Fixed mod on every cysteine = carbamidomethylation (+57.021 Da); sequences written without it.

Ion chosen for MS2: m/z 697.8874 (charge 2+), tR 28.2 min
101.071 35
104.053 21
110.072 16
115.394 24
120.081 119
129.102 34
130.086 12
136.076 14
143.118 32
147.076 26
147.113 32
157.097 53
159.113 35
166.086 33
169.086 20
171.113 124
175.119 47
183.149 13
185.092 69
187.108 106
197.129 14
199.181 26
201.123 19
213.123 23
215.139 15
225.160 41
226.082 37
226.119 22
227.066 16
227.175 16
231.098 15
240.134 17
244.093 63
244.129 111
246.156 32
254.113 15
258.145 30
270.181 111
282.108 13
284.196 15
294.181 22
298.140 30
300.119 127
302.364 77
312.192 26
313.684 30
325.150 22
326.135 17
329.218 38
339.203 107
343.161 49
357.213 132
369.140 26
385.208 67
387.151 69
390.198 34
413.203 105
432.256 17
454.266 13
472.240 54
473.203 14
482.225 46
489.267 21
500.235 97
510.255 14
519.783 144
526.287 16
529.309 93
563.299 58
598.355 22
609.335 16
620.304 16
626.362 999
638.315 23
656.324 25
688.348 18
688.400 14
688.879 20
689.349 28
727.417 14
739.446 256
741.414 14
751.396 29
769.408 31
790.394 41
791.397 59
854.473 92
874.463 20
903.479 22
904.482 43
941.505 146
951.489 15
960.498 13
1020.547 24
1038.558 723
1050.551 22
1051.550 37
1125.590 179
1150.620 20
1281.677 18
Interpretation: LGVSPSDLPPSVAR
Certainty: 99%
Chemical formula: C61H103N17O20
Monoisotopic mass: 1393.7565 Da
Bond coverage: 13 of 13
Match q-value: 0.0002
Neutral mass: 1393.760 Da
Specificity: one end was not made by the enzyme
Stretches of unproven order: none
Assignments: 626.362 (y6), 1038.558 (y10), 739.446 (y7), 1125.590 (y11), 941.505 (y9), 519.783 (y10^2+), 357.213 (b4), 300.119 (PSD internal), 171.113 (b2), 270.181 (b3), 244.129 (GVS internal), 339.203 (b4-18), 187.108 (VS internal), 413.203 (PSDL internal), 529.309 (y5), 854.473 (y8), 185.092 (SP internal), 387.151 (SPSD internal), 563.299 (y11^2+), 157.097 (GV internal), 175.119 (y1), 329.218 (a4), 159.113 (VS-28 internal), 129.102 (GV-28 internal), 143.118 (a2), 246.156 (y2), 769.408 (b8), 258.145 (SVA internal), 751.396 (b8-18), 656.324 (b7), 1020.547 (y10-18), 638.315 (b7-18), 226.119 (GVS-18 internal), 1050.551 (b11), 688.879 (prec-18^2+), 1281.677 (y13), 240.134 (SVA-18 internal), 432.256 (y4), 609.335 (y6-17), 741.414 (a8), 510.255 (PSDLP internal), 454.266 (b5), 282.108 (PSD-18 internal)

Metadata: The sample derives from Legionella pneumophila. Peptides were produced with trypsin as the protease. Spectra from Q Exactive, fragmentation method HCD.